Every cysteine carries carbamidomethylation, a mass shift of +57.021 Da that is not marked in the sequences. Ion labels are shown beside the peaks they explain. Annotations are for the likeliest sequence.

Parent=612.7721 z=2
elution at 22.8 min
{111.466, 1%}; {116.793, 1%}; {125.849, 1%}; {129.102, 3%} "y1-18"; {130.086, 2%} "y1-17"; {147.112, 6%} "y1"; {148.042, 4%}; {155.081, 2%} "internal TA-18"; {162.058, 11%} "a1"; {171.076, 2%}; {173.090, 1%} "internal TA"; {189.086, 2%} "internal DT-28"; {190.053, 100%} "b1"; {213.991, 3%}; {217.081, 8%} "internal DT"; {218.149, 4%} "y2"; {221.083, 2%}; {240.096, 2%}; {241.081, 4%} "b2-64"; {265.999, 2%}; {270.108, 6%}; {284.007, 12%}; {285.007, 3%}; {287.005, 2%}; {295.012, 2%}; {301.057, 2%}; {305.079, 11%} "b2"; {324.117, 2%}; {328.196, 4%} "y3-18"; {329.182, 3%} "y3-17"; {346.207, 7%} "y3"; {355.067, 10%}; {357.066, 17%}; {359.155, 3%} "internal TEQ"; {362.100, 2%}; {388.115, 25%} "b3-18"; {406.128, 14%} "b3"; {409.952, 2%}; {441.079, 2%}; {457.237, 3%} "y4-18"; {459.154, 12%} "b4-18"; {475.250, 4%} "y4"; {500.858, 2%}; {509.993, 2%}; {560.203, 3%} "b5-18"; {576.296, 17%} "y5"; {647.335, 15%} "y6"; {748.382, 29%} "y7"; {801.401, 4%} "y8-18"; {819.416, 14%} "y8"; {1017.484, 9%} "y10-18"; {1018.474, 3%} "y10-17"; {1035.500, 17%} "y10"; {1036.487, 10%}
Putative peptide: [+42.0106]-M[+15.9949]DTATATEQAK
Reliability: 99%
Error: -3.5 ppm | Explained intensity: 78% | Precursor neutral mass: 1223.530 Da | Stretches of unproven order: none

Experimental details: Source organism: Homo sapiens. Fragmented using HCD.